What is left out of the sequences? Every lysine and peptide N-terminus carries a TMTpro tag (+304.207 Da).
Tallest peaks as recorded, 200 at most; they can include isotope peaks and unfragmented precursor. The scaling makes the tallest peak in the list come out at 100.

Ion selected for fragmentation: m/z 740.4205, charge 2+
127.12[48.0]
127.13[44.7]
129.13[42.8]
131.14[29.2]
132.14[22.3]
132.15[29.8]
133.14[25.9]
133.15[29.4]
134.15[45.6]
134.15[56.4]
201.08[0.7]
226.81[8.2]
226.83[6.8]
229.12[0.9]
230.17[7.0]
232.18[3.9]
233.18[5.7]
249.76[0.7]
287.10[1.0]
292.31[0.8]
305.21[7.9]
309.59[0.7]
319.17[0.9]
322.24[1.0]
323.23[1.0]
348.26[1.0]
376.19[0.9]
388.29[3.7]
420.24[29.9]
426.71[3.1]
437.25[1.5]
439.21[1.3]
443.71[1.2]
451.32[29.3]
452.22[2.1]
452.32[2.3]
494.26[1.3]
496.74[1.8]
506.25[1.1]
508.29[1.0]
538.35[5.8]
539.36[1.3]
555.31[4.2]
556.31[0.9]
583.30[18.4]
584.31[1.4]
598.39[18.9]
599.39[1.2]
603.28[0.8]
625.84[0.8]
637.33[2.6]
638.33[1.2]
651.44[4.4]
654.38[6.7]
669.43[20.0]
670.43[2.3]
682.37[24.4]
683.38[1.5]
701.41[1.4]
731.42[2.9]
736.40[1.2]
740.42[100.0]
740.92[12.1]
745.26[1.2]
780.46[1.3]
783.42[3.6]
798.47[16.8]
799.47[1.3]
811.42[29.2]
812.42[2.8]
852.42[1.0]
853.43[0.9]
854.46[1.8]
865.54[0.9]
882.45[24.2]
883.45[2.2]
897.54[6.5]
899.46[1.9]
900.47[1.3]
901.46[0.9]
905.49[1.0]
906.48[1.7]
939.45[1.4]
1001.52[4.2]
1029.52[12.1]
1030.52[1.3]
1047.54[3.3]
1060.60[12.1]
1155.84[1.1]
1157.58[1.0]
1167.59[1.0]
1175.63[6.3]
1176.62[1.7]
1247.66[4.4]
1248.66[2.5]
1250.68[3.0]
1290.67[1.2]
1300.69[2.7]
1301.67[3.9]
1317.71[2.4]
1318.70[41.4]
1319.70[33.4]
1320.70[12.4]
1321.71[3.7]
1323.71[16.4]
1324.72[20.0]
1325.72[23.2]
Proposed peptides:
- DYVEAFK (0.99)
Modifications: only the fixed ones | Formula: C57[13C]14H108N10[15N]4O19 | Theoretical neutral mass: 1478.8266 Da | Precursor error: -0.1 ppm | Share of listed intensity explained: 74% | Bonds covered: 6 of 6 | Protein: Mpl protein (mpl, Q6MLQ5) | Location: 364-370 | Protein's organism: Bdellovibrio bacteriovorus | Measured neutral mass: 1478.826 Da | Residues the ladder does not order: none
Identified fragments:
  127.12 tag reporter
  127.13 tag reporter
  129.13 tag reporter
  131.14 tag reporter
  132.14 tag reporter
  132.15 tag reporter
  133.14 tag reporter
  133.15 tag reporter
  134.15 tag reporter
  134.15 tag reporter
  229.12 VE internal
  305.21 whole tag
  420.24 b1
  451.32 y1
  452.32 y1 isotope
  555.31 a2
  556.31 a2 isotope
  583.30 b2
  584.31 b2 isotope
  598.39 y2
  599.39 y2 isotope
  654.38 a3
  669.43 y3
  670.43 y3 isotope
  682.37 b3
  683.38 b3 isotope
  731.42 precursor-H2O²⁺
  740.42 precursor²⁺
  740.92 precursor²⁺ isotope
  780.46 y4-H2O
  783.42 a4
  798.47 y4
  799.47 y4 isotope
  811.42 b4
  812.42 b4 isotope
  854.46 a5
  882.45 b5
  883.45 b5 isotope
  897.54 y5
  1001.52 a6
  1029.52 b6
  1030.52 b6 isotope
  1060.60 y6

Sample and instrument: Organism: Bdellovibrio bacteriovorus HD100. Sample conditions: strain: HD100 and K-12 MG1655; material: cell pellet; genotype: wild type; medium: Ca/HEPES buffer. The digest was prepared with trypsin. Measured on Orbitrap Fusion Lumos.